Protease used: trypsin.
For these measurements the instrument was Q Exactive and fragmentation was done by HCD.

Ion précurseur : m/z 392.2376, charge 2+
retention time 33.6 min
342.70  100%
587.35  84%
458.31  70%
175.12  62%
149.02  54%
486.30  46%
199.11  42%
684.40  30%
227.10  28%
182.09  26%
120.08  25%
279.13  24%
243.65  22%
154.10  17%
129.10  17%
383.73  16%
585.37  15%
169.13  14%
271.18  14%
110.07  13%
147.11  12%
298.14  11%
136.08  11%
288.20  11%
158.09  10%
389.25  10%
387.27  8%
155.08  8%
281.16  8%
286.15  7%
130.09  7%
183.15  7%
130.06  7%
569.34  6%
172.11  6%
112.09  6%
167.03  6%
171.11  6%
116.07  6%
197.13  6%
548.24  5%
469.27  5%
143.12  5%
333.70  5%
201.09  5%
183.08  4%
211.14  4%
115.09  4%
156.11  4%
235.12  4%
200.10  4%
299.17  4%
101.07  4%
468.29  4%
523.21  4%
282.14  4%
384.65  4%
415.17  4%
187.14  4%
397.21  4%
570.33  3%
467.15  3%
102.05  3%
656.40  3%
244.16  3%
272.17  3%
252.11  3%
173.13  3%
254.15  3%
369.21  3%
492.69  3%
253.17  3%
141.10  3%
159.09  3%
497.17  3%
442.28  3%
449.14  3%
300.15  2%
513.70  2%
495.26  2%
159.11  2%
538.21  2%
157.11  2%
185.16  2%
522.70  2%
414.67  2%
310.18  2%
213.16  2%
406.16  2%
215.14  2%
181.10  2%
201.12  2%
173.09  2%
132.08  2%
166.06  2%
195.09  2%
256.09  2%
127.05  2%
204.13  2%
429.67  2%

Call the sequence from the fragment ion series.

Given a precursor m/z of 392.2376 and a charge of 2+, the neutral mass equals 782.461 Da.

y-ion ladder, read starting at the C-terminus, from H2O plus a proton (19.018):
y1 175.12: +156.10 = R
y2 288.20: +113.08 = L/I
y3 387.27: +99.07 = V
y4 458.31: +71.04 = A
y5 587.35: +129.04 = E
y6 684.40: +97.05 = P
From: last y ion; to: whole peptide (MH+); difference: 99.07 = V

Starting from a proton (1.007), the b series reads from the N-terminus:
b2 197.13: +196.12 = a gap that could be P + V
b4 397.21: +200.08 = a gap that could be A + E
From the final b ion to the whole peptide (MH+ minus water): 368.25 = a gap, not read here

Record: peptide VPEAVLR, matched; mass 782.465 Da, calculated. Caveat: nothing in these steps tells L from I.

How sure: 99%
Peak labels: 175.12 -> y1 | 288.20 -> y2 | 387.27 -> y3 | 458.31 -> y4 | 587.35 -> y5 | 684.40 -> y6 | 342.70 -> y6²⁺ | 197.13 -> b2 | 397.21 -> b4 | 157.11 -> y1-H2O | 158.09 -> y1-NH3 | 271.18 -> y2-NH3 | 569.34 -> y5-H2O | 333.70 -> y6-H2O²⁺ | 169.13 -> a2 | 369.21 -> a4 | 143.12 -> internal AV-CO | 171.11 -> internal AV | 173.09 -> internal EA-CO | 183.08 -> internal EA-H2O | 185.16 -> internal VL-CO | 199.11 -> internal PE-CO | 201.09 -> internal EA | 213.16 -> internal VL | 227.10 -> internal PE | 282.14 -> internal EAV-H2O | 298.14 -> internal PEA | 300.15 -> internal EAV | 102.05 -> imm E | 112.09 -> imm R-NH3